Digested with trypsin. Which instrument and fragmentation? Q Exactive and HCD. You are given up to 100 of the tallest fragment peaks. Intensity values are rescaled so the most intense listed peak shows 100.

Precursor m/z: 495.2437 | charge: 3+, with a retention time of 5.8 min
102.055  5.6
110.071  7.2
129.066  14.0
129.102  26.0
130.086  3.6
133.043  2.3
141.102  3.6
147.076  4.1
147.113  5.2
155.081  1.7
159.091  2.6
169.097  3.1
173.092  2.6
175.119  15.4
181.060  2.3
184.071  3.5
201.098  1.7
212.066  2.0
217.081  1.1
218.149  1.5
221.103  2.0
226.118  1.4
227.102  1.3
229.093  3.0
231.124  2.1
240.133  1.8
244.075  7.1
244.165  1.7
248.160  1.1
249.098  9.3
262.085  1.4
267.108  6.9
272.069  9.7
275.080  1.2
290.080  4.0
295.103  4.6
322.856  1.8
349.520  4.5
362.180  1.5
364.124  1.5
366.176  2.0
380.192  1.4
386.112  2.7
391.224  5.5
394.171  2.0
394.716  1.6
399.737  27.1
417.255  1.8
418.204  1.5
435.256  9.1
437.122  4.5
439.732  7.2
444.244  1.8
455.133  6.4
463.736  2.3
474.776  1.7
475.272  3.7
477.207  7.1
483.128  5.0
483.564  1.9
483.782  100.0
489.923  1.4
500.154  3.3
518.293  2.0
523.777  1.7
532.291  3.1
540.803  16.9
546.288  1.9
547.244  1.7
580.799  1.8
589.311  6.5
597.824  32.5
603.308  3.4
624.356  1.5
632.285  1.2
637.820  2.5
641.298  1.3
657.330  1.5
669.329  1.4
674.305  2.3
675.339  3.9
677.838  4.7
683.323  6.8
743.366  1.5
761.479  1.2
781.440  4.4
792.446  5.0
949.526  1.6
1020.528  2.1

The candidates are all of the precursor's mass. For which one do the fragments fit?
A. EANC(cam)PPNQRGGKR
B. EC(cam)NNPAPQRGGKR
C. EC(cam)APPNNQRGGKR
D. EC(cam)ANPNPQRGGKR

Choice B (EC(cam)NNPAPQRGGKR).

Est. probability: 99%
Interpreted peaks: y1+ at 175.119, y4+ at 417.255, y7++ at 399.737, y8++ at 435.256, y9++ at 483.782, y10++ at 540.803, y11++ at 597.824, y12++ at 677.838, b2+ at 290.080, y7-NH3+ at 781.440, y7-NH3++ at 391.224, y9-NH3+ at 949.526, y9-NH3++ at 475.272, y10-NH3++ at 532.291, y11-NH3++ at 589.311, y12-NH3++ at 669.329, b2-H2O+ at 272.069, b3-H2O+ at 386.112, b4-H2O+ at 500.154, a1+ at 102.055, a2+ at 262.085, int. PA-CO at 141.102, int. PA at 169.097, int. NN-CO at 201.098, int. PQ at 226.118, int. NN at 229.093, int. C(cam)N at 275.080, int. NPAP at 380.192, int. PQRGGK at 624.356, imm. C(cam) at 133.043